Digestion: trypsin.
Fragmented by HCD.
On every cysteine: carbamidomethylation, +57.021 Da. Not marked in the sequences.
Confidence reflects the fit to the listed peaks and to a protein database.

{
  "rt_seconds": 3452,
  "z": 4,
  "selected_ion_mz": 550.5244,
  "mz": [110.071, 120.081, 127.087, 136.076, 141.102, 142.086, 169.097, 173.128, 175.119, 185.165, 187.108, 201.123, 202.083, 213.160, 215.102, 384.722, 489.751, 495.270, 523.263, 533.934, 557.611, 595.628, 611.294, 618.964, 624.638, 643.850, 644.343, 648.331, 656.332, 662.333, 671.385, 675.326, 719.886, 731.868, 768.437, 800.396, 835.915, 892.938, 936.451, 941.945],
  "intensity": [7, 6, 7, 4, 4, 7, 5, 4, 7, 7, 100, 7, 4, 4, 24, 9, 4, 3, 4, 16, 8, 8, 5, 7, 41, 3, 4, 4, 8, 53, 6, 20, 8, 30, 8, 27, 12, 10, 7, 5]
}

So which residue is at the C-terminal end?
Arginine (R)

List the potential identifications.
DVLSNAHIQNELEREFER, probability 99%

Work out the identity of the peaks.
ion	m/z
a2	187.108
y16^3	662.333
y15^3	624.638
y11^2	731.868
y12^2	800.396
b2	215.102
y10^2	675.326
y12^3	533.934
y13^2	835.915
y14^2	892.938
y14^3	595.628
y13^3	557.611
int LS	201.123
Imm-H	110.071
y1	175.119
y15^2	936.451
int VL-28	185.165
Imm-F	120.081
b11^2	611.294
int LS-28	173.128
int VL	213.160
int SN	202.083
b9^2	489.751

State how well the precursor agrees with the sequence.
Compared with the calculated m/z (550.5252), the error amounts to -1.4 ppm.

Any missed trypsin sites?
The enzyme failed to cut after R14, giving a count of 1.

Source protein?
DNA-directed RNA polymerase II subunit RPB1 (POLR2A, P24928, Homo sapiens), residues 941 to 958; it is shared, with other genes numbering 1.

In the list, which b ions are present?
b2, b9 and b11.